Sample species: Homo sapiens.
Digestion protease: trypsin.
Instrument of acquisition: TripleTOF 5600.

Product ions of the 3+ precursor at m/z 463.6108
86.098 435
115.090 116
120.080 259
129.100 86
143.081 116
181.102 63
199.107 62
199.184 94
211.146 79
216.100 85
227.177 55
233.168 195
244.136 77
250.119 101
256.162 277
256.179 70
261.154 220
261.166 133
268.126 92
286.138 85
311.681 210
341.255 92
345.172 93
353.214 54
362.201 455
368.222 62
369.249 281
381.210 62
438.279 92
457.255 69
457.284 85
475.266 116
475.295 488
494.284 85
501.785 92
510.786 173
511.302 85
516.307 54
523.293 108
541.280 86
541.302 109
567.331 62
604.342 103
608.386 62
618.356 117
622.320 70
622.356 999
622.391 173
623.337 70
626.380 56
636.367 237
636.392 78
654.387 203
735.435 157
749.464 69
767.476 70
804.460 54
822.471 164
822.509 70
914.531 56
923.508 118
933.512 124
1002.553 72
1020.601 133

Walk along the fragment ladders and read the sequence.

For precursor m/z 463.6108 and charge 3+: neutral mass 1387.811 Da.

y ladder, starting at 19.018 for water plus a proton, read from the C-terminus:
y2 261.154: +242.136 = a mass that would fit E + L/I, or K + N
y3 362.201: +101.047 = T
y4 475.295: +113.094 = L/I
y5 622.356: +147.061 = F
y6 735.435: +113.079 = L/I
y7 822.471: +87.036 = S
y8 923.508: +101.037 = T
The gap from the last y ion to the whole peptide (MH+) is 465.31, which corresponds to a gap that this step does not resolve

b series, reading in from the N-terminus, initial value a proton (1.007):
b2 143.081: +142.074 = a mass that would fit A + A
b3 256.162: +113.081 = L/I
b4 369.249: +113.087 = L/I
b? 654.387: +285.138 = a mass that would fit E + R, or V + W
b? 767.476: +113.089 = L/I
b? 914.531: +147.055 = F

Joining the ladders at b 369.249 and y 923.508: 97.07 = P

What the steps support is {142.074}LLPTSLFLT{242.136}; they leave the rest open. L = Leu or Ile.

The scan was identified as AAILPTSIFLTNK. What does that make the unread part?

The gap of 142.074 is AA, calculated 142.074.
The gap of 242.136 is NK, calculated 242.138.
Total: 1387.808 Da calculated, 1387.811 Da from the precursor.

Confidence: confident
Interpreted peaks: 622.36: y5, 475.30: y4, 362.20: y3, 86.10: L/I immonium, 369.25: b4, 256.16: b3, 120.08: F immonium, 636.37: b7-H2O, 261.15: y2, 311.68: y5^2, 654.39: b7, 510.79: y9^2, 822.47: y7, 735.44: y6, 923.51: y8, 143.08: b2, 604.34: y5-H2O, 345.17: y3-NH3, 341.26: a4, 501.79: y9-H2O^2, 129.10: y1-H2O, 286.14: int. PTS, 457.28: y4-H2O, 1002.55: y9-H2O, 767.48: b8, 749.46: b8-H2O, 368.22: y6^2, 199.11: int. PT, 567.33: y10^2, 914.53: b9, 227.18: int. IL, 804.46: y7-H2O